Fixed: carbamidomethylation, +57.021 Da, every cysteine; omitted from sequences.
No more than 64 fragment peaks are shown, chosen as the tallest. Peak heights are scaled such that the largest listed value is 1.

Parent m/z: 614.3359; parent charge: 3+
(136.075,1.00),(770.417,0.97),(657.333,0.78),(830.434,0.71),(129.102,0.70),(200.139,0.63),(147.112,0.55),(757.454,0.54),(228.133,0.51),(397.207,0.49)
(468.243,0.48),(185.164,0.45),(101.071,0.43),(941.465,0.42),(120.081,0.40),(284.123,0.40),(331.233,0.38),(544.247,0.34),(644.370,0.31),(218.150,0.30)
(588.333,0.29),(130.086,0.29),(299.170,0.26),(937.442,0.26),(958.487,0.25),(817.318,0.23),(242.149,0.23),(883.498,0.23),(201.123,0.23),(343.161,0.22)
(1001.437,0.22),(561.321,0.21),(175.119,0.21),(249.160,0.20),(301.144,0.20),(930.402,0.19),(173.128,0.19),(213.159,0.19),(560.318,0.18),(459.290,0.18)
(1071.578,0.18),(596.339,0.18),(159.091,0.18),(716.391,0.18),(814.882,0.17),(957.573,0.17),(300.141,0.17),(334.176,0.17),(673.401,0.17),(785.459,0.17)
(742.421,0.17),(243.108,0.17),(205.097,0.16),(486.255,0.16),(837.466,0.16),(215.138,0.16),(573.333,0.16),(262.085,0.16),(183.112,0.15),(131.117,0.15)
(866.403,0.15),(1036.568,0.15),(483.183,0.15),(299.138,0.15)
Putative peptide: KWNDLILQNQEQLAK
Assignment confidence: near certain
Not ruled out: none
Mods: none
Explained intensity: 45%
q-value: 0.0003
Neutral mass: 1839.986 Da
Stretches of unproven order: K1-D4
Fragment matches: 101.071 imm. Q, 129.102 y1-H2O, 130.086 y1-NH3, 147.112 y1, 159.091 imm. W, 200.139 y2-H2O, 201.123 y2-NH3, 218.150 y2, 331.233 y3, 343.161 NDL internal, 459.290 y4, 544.247 b4, 588.333 y5, 657.333 b5, 716.391 y6, 742.421 a6, 770.417 b6, 830.434 y7, 883.498 b7, 941.465 y8-NH3, 958.487 y8, 1071.578 y9

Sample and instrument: The sample under study is from Actinia fragacea. Proteome survey of the sea anemone Actinia fragacea, comparing the venomous nematocyst extract with four tissues (acrorhagi, tentacles, mesenteric filaments, column) and mucus secretion. Nematocysts were isolated from pooled tentacles of specimen batches, and tissues and mucus were dissected from three specimens, to catalogue toxins, antimicrobial peptides and other bioactive proteins. Recorded for this sample: material: nematocysts; extract: SDT buffer protein extract, trypsin digest. The enzyme used for digestion was trypsin. The experiment used Q Exactive HF as its mass spectrometer.